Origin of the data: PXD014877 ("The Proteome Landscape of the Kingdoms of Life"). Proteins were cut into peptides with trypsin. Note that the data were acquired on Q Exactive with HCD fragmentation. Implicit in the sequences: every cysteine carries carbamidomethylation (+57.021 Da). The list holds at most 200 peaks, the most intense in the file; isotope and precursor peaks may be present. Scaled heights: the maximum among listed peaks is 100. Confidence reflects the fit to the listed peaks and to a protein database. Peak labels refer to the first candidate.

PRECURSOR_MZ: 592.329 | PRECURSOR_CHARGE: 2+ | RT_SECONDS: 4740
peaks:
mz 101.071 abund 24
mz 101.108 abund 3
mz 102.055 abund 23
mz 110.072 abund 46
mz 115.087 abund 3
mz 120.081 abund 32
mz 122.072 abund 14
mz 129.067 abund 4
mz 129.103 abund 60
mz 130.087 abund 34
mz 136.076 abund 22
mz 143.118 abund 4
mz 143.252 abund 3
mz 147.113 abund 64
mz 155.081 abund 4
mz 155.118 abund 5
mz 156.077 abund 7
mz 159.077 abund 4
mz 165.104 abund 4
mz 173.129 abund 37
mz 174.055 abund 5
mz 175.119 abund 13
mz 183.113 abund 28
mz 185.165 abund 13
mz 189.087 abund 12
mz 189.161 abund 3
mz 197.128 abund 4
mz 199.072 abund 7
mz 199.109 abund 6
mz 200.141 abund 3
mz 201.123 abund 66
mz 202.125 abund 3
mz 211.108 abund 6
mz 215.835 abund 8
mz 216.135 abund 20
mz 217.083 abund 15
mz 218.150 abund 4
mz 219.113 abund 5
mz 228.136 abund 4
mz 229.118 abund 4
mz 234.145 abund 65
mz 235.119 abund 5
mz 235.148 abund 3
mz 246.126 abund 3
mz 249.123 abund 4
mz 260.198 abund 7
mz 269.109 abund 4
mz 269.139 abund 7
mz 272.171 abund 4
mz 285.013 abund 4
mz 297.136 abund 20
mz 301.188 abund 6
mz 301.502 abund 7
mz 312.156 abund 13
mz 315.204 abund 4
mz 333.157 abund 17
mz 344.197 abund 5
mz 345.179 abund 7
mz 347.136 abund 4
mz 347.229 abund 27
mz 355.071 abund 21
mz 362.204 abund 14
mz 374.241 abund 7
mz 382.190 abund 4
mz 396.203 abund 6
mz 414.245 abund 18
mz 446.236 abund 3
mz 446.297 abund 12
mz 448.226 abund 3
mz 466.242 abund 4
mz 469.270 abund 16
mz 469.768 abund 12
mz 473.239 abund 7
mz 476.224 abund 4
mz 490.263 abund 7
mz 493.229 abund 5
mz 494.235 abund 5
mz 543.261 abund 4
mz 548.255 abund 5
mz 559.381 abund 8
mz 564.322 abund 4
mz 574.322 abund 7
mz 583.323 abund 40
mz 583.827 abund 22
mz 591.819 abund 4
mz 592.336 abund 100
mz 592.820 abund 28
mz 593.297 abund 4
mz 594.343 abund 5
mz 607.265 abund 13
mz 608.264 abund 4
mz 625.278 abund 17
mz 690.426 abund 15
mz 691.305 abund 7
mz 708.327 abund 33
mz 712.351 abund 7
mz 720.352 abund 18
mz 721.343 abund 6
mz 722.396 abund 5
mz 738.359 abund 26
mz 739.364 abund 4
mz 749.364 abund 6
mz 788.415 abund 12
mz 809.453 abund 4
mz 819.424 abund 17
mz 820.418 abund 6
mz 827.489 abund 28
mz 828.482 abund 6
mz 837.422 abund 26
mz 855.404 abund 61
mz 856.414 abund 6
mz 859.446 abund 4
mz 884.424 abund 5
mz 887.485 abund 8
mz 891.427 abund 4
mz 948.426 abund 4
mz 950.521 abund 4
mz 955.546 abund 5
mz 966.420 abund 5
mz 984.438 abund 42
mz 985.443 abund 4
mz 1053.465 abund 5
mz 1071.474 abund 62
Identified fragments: {"147.113": "y1 +K", "234.145": "y2 +S", "347.229": "y3 +L", "446.297": "y4 +V", "559.381": "y5 +L", "690.426": "y6 +M", "827.489": "y7 +H", "414.245": "y7++", "955.546": "y8 +Q", "229.118": "b2 +EV", "494.235": "b4 +QH", "625.278": "b5 +M", "738.359": "b6 +L", "837.422": "b7 +V", "950.521": "b8 +L", "129.103": "y1-H2O", "130.087": "y1-NH3", "216.135": "y2-H2O", "469.270": "y8-H2O++", "211.108": "b2-H2O", "476.224": "b4-H2O", "607.265": "b5-H2O", "720.352": "b6-H2O", "721.343": "b6-NH3", "819.424": "b7-H2O", "102.055": "a1", "201.123": "a2", "466.242": "a4", "583.323": "parent-H2O++", "200.141": "internal VQ-CO", "228.136": "internal VQ", "269.109": "internal HM", "382.190": "internal HML", "101.071": "imm Q", "101.108": "imm K", "110.072": "imm H", "202.125": "a2 isotope", "235.148": "y2 isotope", "469.768": "y8-H2O++ isotope", "583.827": "parent-H2O++ isotope", "608.264": "b5-H2O isotope", "739.364": "b6 isotope"}
Best hit: EVQHMLVLSK
Conf.: 99%
Formula: C52H90N14O15S; Intensity explained: 46%; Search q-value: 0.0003; Source protein: Coiled-coil domain containing 137 (CCDC137, A0A8V1ANZ5); Residues: 130-139; Taxon: Gallus gallus; Residues the ladder does not order: E1-V2